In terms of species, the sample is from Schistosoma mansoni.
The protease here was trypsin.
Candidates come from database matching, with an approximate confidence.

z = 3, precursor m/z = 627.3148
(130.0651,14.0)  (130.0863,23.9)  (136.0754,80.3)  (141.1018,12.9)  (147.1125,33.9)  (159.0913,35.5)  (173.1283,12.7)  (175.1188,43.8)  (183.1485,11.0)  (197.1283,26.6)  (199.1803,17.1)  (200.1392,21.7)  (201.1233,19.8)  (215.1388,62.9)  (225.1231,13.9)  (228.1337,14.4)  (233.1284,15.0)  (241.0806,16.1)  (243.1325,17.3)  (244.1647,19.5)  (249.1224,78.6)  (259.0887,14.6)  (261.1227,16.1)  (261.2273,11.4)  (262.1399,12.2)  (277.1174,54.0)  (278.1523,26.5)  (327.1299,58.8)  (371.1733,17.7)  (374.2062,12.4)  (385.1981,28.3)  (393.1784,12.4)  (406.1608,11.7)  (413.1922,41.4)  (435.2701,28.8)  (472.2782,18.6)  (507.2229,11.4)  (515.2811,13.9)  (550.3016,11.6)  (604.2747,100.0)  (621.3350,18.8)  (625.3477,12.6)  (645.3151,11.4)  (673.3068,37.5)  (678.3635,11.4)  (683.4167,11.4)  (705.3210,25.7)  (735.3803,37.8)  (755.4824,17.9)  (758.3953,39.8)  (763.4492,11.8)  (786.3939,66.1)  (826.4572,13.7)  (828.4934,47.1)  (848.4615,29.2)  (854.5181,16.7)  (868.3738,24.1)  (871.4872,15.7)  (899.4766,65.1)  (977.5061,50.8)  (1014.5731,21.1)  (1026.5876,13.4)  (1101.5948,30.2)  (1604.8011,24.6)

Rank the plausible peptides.
GAFHPYILIYTPNDMK
Certainty: very likely

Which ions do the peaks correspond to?
147.1125 (y1+) | 278.1523 (y2+) | 393.1784 (y3+) | 507.2229 (y4+) | 604.2747 (y5+) | 705.3210 (y6+) | 1604.8011 (y13+) | 413.1922 (b4+) | 673.3068 (b6+) | 786.3939 (b7+) | 899.4766 (b8+) | 130.0863 (y1-NH3+) | 261.1227 (y2-NH3+) | 678.3635 (b12-H2O++) | 735.3803 (b13-H2O++) | 385.1981 (a4+) | 645.3151 (a6+) | 758.3953 (a7+) | 327.1299 (internal-PND) | 374.2062 (internal-PYI) | 136.0754 (Imm-Y)

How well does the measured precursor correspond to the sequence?
The expected m/z is 627.3186, making the error -6.0 ppm.

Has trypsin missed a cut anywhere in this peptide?
None present.

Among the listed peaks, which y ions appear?
y1, y2, y3, y4, y5, y6 and y13.

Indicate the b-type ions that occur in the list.
b4, b6, b7 and b8.